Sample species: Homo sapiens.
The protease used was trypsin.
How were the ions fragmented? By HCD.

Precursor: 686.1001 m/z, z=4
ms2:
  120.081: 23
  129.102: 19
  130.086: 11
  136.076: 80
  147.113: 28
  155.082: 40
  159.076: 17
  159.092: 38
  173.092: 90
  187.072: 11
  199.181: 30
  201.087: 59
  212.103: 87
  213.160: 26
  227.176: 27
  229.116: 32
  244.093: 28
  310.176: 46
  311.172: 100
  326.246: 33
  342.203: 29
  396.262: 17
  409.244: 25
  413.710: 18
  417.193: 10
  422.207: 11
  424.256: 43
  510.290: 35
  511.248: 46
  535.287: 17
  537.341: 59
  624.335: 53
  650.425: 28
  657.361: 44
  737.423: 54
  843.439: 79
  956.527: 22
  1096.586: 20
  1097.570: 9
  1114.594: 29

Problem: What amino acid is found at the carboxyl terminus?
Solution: That is lysine (K).

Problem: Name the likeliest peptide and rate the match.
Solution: AEPNVLLLDAGDQYQGTIWFTVYK
Probability: 99%

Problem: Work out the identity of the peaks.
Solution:
- 147.113: y1+ +K
- 310.176: y2+ +Y
- 409.244: y3+ +V
- 510.290: y4+ +T
- 657.361: y5+ +F
- 843.439: y6+ +W
- 956.527: y7+ +I
- 1114.594: y9+ +GT
- 201.087: b2+ +AE
- 511.248: b5+ +PNV
- 624.335: b6+ +L
- 737.423: b7+ +L
- 129.102: y1-H2O+
- 130.086: y1-NH3+
- 413.710: y6-NH3++
- 1096.586: y9-H2O+
- 1097.570: y9-NH3+
- 173.092: a2+
- 159.076: int GT
- 187.072: int DA
- 199.181: int LL-CO
- 212.103: int PN
- 213.160: int VL
- 227.176: int LL
- 244.093: int DQ
- 311.172: int PNV
- 326.246: int VLL
- 342.203: int LLD
- 424.256: int PNVL
- 537.341: int PNVLL
- 650.425: int PNVLLL
- 120.081: immonium F
- 136.076: immonium Y
- 159.092: immonium W